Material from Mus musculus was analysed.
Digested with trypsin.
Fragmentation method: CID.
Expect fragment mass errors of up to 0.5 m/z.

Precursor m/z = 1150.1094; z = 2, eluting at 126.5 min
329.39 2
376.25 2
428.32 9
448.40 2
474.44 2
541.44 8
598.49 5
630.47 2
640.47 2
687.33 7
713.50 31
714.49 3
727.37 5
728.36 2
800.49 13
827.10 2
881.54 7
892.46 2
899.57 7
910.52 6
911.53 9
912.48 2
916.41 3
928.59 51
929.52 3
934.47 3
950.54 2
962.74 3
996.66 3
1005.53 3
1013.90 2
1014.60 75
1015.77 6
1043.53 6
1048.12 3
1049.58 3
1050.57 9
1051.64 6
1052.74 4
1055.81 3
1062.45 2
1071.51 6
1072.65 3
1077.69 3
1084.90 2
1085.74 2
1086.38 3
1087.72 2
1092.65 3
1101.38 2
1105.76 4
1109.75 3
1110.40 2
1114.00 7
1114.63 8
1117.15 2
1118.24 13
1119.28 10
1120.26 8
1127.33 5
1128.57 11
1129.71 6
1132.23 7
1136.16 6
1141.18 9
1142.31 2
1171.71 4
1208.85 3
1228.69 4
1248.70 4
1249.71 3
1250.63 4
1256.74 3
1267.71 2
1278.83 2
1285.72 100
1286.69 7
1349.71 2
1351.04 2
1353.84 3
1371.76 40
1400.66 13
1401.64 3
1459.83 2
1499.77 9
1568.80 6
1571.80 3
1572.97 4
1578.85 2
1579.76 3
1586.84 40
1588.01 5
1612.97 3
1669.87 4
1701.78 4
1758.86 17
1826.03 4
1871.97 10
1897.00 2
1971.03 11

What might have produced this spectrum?
[TMT6plex]-VVLGDSVDGGGADQLGGVAEVR - confident

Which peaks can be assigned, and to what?
329.39: b1, 428.32: b2, 474.44: y4, 541.44: b3, 598.49: b4, 630.47: y6, 687.33: y7, 713.50: b5, 714.49: b5 13C, 800.49: y8 or b6, 881.54: b7-H2O, 899.57: b7, 910.52: y9-H2O, 911.53: y9-NH3, 912.48: y9-NH3 13C, 928.59: y9, 929.52: y9 13C, 996.66: b8-H2O, 1014.60: b8, 1015.77: b8 13C, 1071.51: b9, 1072.65: b9 13C, 1114.63: y11, 1128.57: b10, 1129.71: b10 13C, 1141.18: parent-H2O(2+), 1171.71: y12, 1256.74: b12, 1267.71: y14-H2O, 1285.72: y14, 1286.69: y14 13C, 1353.84: b13-H2O, 1371.76: b13, 1400.66: y15, 1401.64: y15 13C, 1499.77: y16 or b14, 1568.80: y17-H2O, 1586.84: y17, 1588.01: y17 13C, 1612.97: b15, 1669.87: b16, 1701.78: y18, 1758.86: y19, 1826.03: b18, 1871.97: y20, 1897.00: b19, 1971.03: y21